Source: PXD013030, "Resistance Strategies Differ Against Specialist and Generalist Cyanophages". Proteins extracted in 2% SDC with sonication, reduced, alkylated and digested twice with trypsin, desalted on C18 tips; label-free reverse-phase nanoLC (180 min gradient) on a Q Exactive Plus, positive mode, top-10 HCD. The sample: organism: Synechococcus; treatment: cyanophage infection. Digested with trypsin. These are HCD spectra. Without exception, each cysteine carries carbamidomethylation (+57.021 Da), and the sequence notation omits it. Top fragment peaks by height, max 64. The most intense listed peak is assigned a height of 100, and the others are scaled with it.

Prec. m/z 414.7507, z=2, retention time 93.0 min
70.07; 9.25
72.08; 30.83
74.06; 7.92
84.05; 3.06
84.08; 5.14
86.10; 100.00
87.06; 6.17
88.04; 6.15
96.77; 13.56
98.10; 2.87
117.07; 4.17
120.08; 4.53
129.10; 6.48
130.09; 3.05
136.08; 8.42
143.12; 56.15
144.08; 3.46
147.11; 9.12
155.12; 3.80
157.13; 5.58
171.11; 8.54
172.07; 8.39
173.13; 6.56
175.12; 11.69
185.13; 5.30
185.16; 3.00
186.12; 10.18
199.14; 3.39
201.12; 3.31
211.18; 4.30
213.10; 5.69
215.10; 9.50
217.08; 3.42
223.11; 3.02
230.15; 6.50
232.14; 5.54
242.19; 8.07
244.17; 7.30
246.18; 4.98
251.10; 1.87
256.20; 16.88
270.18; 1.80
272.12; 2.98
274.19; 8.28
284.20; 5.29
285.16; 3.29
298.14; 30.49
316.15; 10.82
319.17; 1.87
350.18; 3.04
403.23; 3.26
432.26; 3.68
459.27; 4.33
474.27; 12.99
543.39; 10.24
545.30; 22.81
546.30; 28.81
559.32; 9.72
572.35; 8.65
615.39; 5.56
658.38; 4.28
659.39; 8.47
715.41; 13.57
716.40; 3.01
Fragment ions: imm(L/I) = 86.10, a2 = 143.12, imm(V) = 72.08, y5 = 545.30, a3 = 256.20, y7 = 715.41, y4 = 474.27, y1 = 175.12, b2 = 171.11, y2 = 274.19, internal LA-28 = 157.13, internal LA = 185.13, b3 = 284.20, y6 = 658.38, y3 = 403.23, imm(E-18) = 84.05, internal AAE = 272.12
Interpretation: LGLAAEVR (prob. 99%)
Chemical formula: C36H65N11O11
Calculated monoisotopic mass: 827.4865 Da
Mass error: +0.4 ppm
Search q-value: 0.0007
Neutral mass: 827.487 Da
Order not fixed by the main ion series: none